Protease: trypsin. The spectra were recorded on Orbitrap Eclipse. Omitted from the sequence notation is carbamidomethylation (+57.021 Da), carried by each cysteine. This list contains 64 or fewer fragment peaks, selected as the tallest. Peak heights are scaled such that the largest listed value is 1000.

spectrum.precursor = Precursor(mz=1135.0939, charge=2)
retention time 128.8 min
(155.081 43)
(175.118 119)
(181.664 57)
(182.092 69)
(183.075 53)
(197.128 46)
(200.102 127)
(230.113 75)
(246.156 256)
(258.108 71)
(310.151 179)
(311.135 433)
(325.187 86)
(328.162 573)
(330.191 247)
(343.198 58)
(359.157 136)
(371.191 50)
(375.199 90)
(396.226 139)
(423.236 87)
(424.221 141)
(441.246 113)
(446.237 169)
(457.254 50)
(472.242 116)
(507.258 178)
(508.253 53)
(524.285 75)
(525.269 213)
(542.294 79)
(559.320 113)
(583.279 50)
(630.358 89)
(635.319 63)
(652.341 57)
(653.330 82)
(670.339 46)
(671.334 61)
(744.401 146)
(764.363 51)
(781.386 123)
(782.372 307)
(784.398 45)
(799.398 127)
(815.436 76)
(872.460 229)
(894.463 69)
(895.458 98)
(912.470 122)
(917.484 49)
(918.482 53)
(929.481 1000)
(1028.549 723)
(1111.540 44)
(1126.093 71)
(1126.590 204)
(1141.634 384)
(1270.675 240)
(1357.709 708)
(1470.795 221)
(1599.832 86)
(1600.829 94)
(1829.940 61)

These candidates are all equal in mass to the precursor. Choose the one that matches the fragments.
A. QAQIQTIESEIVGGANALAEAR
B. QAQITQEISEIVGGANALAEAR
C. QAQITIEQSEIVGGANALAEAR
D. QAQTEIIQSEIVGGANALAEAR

Option B.

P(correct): 99%
Marked peaks:
929.481 → y10+
1028.549 → y11+
1357.709 → y14+
328.162 → b3+
311.135 → b3-NH3+
1141.634 → y12+
782.372 → b7-NH3+
246.156 → y2+
1270.675 → y13+
872.460 → y9+
1470.795 → y15+
525.269 → b5-NH3+
1126.590 → precursor-NH3++
310.151 → b3-H2O+
446.237 → y4+
744.401 → y7+
424.221 → b4-NH3+
359.157 → internal TQE
799.398 → b7+
200.102 → b2+
781.386 → b7-H2O+
912.470 → b8+
175.118 → y1+
472.242 → internal ITQE
559.320 → y5+
441.246 → b4+
895.458 → b8-NH3+
1600.829 → y16+ M+1
375.199 → y3+
630.358 → y6+
423.236 → b4-H2O+
1599.832 → y16+
325.187 → internal QIT-H2O
653.330 → b6-NH3+
542.294 → b5+
815.436 → y8+
524.285 → b5-H2O+
230.113 → internal TQ
1126.093 → precursor-H2O++
258.108 → internal QE
894.463 → b8-H2O+
182.092 → b2-H2O+
343.198 → internal QIT
652.341 → b6-H2O+
183.075 → b2-NH3+
371.191 → internal QEI